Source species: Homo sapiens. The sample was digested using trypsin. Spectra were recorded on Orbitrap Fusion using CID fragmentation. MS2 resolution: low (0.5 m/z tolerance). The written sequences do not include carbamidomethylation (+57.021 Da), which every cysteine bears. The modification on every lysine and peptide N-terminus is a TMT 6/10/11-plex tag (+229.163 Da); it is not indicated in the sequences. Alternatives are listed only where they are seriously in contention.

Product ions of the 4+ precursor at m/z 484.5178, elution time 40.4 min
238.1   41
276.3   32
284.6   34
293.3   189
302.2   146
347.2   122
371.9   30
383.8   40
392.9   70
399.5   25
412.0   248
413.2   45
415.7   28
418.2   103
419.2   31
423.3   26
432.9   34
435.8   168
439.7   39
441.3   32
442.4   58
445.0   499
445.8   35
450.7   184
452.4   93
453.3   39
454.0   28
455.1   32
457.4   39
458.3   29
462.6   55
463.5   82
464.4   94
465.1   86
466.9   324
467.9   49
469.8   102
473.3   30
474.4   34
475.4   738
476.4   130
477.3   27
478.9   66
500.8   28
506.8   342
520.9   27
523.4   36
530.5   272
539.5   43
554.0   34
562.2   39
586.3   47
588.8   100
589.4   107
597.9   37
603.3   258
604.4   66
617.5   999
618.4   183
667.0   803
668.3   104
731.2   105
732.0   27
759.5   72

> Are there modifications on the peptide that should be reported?
None to report.

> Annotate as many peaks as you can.
276.3 [y(2)]; 302.2 [y(6)(2+)]; 347.2 [y(3)]; 412.0 [b(9)(3+)]; 418.2 [y(4)]; 419.2 [y(4)+i]; 445.0 [b(10)(3+)]; 475.4 [y(5)]; 476.4 [y(5)+i]; 506.8 [b(12)(3+)]; 530.5 [b(13)(3+) or b(7)-H2O(2+)]; 588.8 [b(8)(2+)]; 603.3 [y(6)]; 604.4 [y(6)+i]; 617.5 [b(9)(2+)]; 667.0 [b(10)(2+)]; 731.2 [b(11)(2+)]

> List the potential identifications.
{"SHRPQQNVGVQGAATR": "99%"}

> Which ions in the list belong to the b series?
b8, b9, b10, b11 and b12.

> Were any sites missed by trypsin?
Count: 0.

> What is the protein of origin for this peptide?
Zinc finger protein 217 (ZNF217, O75362), residues 820 to 835.